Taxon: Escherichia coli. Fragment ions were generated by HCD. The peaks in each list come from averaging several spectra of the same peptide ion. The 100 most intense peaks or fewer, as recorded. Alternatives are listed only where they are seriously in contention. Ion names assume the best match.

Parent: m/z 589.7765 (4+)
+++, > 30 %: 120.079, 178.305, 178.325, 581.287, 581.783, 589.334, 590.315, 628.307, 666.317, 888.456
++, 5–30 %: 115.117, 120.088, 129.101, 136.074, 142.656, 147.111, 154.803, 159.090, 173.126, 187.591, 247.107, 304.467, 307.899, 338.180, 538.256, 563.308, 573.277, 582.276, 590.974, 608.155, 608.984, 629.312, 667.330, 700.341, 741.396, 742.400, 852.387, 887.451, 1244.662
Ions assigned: 338.180 -> y2 +YR, 538.256 -> y4 +AE, 666.317 -> y5 +Q, 852.387 -> y6 +W, 573.277 -> b6, 120.079 -> imm. F, 136.074 -> imm. Y, 159.090 -> imm. W, 667.330 -> y5 isotope
First choice: TSAEALQQAIDDNFWQAEYR
Posterior probability: 0.90
Chemical formula: C103H150N28O36 | Calculated monoisotopic mass: 2355.0768 Da | Bonds covered: 5 of 19 | Protein match: NAD-dependent malic enzyme (maeA, P26616) | Protein positions: 539-558